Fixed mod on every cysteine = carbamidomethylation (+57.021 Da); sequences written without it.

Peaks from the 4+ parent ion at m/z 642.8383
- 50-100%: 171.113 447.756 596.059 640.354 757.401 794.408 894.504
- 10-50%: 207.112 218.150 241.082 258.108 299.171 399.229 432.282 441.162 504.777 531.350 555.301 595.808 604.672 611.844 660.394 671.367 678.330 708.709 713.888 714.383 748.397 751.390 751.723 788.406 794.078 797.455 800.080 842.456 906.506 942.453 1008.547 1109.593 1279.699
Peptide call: AVQEEAEKGLSFGLTNPHEVTLAK [confident, 99%]
Mods: none
Mass error: +0.4 ppm
Explained intensity: 71%
Cleavages seen: 19 of 23
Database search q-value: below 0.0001
Taxon: Aquifex aeolicus
Measured neutral mass: 2567.324 Da
Residues the ladder does not order: A1-V2, A6-E7, T21-L22, A23-K24
Peak assignments: 171.11 [b_2], 218.15 [y_2], 258.11 [int QE], 299.17 [b_3], 399.23 [y_7 2+], 432.28 [y_4], 447.76 [y_8 2+], 504.78 [y_9 2+], 531.35 [y_5], 555.30 [y_10 2+], 604.67 [y_17 3+], 611.84 [y_11 2+], 640.35 [y_12 2+], 660.39 [y_6], 671.37 [y_19 3+], 713.89 [y_13 2+], 714.38 [y_20 3+], 748.40 [y_14-H2O 2+], 757.40 [y_14 2+], 797.46 [y_7], 800.08 [y_22 3+], 842.46 [y_16 2+], 894.50 [y_8], 906.51 [y_17 2+], 942.45 [b_9], 1008.55 [y_9], 1109.59 [y_10], 1279.70 [y_12]

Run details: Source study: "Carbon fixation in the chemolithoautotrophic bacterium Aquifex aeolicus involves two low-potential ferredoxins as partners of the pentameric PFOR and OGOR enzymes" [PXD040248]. The sample was obtained from Aquifex aeolicus. The sample: strain: VF5; material: cells; medium: SME mineral medium with H2/CO2 and thiosulfate; time: late exponential phase; extract: soluble fraction. The digest was prepared with trypsin. Tandem mass spectra were obtained on Q Exactive by means of HCD fragmentation.